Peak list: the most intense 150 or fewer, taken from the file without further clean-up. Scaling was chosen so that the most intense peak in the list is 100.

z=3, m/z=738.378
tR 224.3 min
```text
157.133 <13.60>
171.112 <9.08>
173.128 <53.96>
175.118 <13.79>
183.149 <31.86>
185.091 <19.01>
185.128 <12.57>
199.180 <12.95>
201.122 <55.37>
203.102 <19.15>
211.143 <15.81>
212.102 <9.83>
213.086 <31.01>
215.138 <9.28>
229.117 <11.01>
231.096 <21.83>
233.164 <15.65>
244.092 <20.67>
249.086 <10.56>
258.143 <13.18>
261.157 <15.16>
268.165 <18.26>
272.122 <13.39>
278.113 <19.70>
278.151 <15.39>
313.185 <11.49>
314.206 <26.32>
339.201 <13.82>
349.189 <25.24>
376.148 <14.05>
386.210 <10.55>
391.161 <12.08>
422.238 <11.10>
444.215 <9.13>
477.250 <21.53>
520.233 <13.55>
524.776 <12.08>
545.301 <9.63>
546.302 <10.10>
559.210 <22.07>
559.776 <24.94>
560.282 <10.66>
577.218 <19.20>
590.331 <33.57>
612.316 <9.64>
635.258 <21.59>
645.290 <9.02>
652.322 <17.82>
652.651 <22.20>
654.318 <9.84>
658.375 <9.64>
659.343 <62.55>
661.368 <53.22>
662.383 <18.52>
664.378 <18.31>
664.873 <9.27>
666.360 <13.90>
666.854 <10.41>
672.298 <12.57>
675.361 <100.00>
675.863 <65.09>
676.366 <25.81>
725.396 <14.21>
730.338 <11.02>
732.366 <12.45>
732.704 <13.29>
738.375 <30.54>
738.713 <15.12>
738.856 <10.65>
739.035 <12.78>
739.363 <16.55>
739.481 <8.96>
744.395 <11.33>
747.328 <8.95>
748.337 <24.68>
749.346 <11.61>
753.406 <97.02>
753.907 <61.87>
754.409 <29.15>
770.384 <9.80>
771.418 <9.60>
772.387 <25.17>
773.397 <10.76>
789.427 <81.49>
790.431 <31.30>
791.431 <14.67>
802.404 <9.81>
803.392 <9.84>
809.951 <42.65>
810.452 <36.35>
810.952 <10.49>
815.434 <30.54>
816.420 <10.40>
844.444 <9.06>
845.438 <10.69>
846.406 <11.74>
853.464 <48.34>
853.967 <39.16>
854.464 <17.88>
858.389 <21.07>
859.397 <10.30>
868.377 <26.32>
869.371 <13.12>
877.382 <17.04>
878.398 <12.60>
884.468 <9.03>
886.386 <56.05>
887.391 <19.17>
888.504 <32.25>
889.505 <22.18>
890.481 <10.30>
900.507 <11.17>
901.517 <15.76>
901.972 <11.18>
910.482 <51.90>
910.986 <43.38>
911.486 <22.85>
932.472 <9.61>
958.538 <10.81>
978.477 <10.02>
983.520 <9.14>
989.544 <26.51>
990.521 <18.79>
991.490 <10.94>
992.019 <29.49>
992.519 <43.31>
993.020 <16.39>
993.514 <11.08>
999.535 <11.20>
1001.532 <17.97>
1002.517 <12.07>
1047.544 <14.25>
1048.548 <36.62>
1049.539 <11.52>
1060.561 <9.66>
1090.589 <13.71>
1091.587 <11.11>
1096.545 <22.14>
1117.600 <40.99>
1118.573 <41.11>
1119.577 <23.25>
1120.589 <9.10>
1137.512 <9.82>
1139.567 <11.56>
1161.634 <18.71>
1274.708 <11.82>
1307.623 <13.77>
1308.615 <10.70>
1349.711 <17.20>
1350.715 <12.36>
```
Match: unidentified

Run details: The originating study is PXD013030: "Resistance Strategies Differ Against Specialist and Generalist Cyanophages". The digestion used trypsin. The fragmentation method was HCD, and the measurements were made on Q Exactive.